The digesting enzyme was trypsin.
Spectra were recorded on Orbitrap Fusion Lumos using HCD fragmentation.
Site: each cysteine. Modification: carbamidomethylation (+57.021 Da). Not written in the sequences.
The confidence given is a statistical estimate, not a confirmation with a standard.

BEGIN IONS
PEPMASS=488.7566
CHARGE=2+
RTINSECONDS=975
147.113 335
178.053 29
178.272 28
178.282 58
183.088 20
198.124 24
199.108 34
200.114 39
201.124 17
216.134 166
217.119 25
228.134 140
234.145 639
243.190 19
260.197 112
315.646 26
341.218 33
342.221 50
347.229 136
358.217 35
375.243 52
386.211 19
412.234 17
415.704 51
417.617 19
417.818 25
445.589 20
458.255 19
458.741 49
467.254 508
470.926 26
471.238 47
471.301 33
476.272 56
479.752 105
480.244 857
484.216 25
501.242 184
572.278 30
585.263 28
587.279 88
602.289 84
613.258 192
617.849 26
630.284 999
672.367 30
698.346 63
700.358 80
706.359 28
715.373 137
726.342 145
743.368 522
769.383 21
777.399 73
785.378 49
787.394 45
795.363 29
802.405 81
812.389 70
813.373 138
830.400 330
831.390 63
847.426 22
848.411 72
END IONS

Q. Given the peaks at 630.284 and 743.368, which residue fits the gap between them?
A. The residue mass of leucine or isoleucine (L/I) is 113.084, which matches the gap of 113.084.

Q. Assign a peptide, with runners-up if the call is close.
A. RQSEELSK - good

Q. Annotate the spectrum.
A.
630.284  b(5)
480.244  parent-NH3++
234.145  y(2)
743.368  b(6)
147.113  y(1)
830.400  b(7)
613.258  b(5)-NH3
501.242  b(4)
216.134  y(2)-H2O
726.342  b(6)-NH3
813.373  b(7)-NH3
715.373  a(6)
347.229  y(3)
479.752  parent-H2O++
602.289  a(5)
802.405  a(7)
812.389  b(7)-H2O
476.272  y(4)
415.704  b(7)++
315.646  b(5)++
484.216  b(4)-NH3
217.119  y(2)-NH3
201.124  internal LS

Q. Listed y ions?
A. y1, y2, y3 and y4.